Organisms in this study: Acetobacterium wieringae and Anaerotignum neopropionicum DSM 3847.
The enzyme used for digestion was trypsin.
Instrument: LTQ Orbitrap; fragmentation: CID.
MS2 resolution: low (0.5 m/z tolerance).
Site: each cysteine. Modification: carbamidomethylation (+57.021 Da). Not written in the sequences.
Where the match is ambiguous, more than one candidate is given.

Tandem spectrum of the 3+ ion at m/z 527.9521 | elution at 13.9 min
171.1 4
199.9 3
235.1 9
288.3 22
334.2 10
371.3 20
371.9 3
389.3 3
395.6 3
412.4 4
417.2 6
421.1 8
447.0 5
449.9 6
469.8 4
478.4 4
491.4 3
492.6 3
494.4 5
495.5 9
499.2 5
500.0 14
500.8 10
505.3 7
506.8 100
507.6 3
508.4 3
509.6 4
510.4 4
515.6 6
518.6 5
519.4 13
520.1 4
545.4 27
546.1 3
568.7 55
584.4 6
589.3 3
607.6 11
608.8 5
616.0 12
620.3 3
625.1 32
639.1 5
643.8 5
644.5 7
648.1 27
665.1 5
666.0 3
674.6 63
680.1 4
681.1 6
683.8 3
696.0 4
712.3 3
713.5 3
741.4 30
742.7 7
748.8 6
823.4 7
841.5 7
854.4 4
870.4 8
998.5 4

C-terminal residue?
Arginine (R)

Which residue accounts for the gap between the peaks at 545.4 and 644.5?
Peak-to-peak difference 99.1; matches valine (V), residue mass 99.1.

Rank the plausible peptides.
SM(+15.99)VLHKEPVQEIR
Confidence: 99%
Lower-ranked matches: nothing close

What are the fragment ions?
288.3 → y2
545.4 → y4
644.5 → y5
741.4 → y6
371.3 → y6^2
870.4 → y7
998.5 → y8
500.0 → y8^2
568.7 → y9^2
625.1 → y10^2
674.6 → y11^2
235.1 → b2
334.2 → b3
584.4 → b5
841.5 → b7
421.1 → b7^2
469.8 → b8^2
519.4 → b9^2
648.1 → b11^2
616.0 → y10-H2O^2

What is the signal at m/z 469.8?
For m/z 469.8, the assignment is b8^2: the first 8 residues (SMVLHKEP), charge 2+.

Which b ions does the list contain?
b2, b3, b5, b7, b8, b9 and b11.

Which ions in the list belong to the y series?
y2, y4, y5, y6, y7, y8, y9, y10 and y11.

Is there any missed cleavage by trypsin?
The chain stayed uncut after K6, which makes 1.